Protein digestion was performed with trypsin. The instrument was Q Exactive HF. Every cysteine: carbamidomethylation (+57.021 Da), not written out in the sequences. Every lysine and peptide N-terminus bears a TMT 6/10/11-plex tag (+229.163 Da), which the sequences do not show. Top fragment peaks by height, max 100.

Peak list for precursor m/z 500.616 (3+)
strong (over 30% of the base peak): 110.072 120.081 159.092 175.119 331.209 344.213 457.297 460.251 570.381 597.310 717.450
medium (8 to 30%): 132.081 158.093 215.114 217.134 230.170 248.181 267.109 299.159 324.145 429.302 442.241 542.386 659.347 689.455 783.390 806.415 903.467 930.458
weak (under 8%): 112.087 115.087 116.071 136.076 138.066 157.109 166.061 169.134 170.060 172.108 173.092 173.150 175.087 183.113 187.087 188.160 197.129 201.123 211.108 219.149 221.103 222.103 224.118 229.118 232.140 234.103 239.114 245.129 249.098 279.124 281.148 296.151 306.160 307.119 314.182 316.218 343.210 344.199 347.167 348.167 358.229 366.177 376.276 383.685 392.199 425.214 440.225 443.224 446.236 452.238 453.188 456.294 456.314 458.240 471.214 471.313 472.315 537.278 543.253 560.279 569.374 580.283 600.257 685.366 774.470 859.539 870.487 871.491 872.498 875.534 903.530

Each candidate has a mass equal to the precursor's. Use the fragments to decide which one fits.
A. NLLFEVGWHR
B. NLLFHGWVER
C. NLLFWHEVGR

C, which is NLLFWHEVGR.

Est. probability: 0.99
Matched peaks:
  175.119 y1
  232.140 y2
  331.209 y3
  460.251 y4
  597.310 y5
  299.159 y5²⁺
  783.390 y6
  392.199 y6²⁺
  930.458 y7
  344.213 b1
  457.297 b2
  570.381 b3
  717.450 b4
  903.530 b5
  157.109 y1-H2O
  158.093 y1-NH3
  215.114 y2-NH3
  314.182 y3-NH3
  442.241 y4-H2O
  443.224 y4-NH3
  580.283 y5-NH3
  383.685 y6-NH3²⁺
  316.218 a1
  429.302 a2
  542.386 a3
  689.455 a4
  875.534 a5
  201.123 int(EV-CO)
  211.108 int(EV-H2O)
  229.118 int(EV)
  239.114 int(HE-CO)
  249.098 int(HE-H2O)
  267.109 int(HE)
  296.151 int(WH-CO)
  324.145 int(WH)
  348.167 int(HEV-H2O)
  366.177 int(HEV)
  453.188 int(WHE)
  471.214 int(FWH)
  600.257 int(FWHE)
  110.072 Imm-H
  112.087 Imm-R-NH3
  120.081 Imm-F
  159.092 Imm-W
  230.170 tag ion